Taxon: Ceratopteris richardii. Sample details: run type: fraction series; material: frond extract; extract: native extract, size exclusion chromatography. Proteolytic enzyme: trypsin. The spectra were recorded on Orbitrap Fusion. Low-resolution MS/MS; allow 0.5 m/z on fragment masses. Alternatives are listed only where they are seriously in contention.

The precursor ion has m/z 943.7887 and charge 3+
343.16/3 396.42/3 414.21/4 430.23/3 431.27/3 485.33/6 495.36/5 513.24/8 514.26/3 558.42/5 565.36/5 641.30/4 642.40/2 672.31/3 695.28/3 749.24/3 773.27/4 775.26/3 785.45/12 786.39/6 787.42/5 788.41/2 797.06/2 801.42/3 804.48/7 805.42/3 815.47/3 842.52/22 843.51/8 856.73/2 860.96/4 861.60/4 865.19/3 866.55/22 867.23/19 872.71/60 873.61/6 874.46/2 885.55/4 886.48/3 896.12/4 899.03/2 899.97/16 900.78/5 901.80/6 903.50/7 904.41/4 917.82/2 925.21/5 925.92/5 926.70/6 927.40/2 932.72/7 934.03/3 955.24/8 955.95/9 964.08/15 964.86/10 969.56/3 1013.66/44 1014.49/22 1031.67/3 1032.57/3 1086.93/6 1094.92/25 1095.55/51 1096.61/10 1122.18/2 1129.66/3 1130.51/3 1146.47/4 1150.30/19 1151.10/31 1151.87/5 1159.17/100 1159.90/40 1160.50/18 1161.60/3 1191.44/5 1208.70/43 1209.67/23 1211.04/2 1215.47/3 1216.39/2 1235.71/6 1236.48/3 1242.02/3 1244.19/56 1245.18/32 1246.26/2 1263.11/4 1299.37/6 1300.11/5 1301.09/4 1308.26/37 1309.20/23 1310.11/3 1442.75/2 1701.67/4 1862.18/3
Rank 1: TLQAVQYVQDNPDEVC[+57.0215]PAGWKPGEK
Match confidence: 0.99
Modifications: carbamidomethylation on C16 | Calculated monoisotopic mass: 2828.3439 Da | Precursor mass error: +0.1 ppm | Matched intensity: 52% | Bond coverage: 13 of 24 | From protein: thioredoxin-dependent peroxiredoxin (KP509_26G053500, A0A8T2RKZ8) | Residues: 233-257 | Observed mass: 2828.344 Da | Residues whose order the peaks leave open: T1-L2, P12-C16, P17-W20, P22-K25
Fragment annotation:
1159.17 → y20++
872.71 → y8 or y23+++
1244.19 → y22++
1013.66 → y18++
1208.70 → y21++
1308.26 → y23++
1094.92 → y19++
866.55 → y23-H2O+++
842.52 → y15++
1150.30 → y20-H2O++
899.97 → y16++
964.08 → y17++
785.45 → y14++
955.24 → y17-H2O++ or y17-NH3++
513.24 → b5
804.48 → b7
903.50 → b8
558.42 → y5
495.36 → b5-H2O
641.30 → b6
904.41 → b8 13C
414.21 → b4
1146.47 → b10
885.55 → b8-H2O
1031.67 → b9
514.26 → b5 13C
805.42 → b7 13C
430.23 → y4
343.16 → b3
969.56 → y9
1032.57 → b9 13C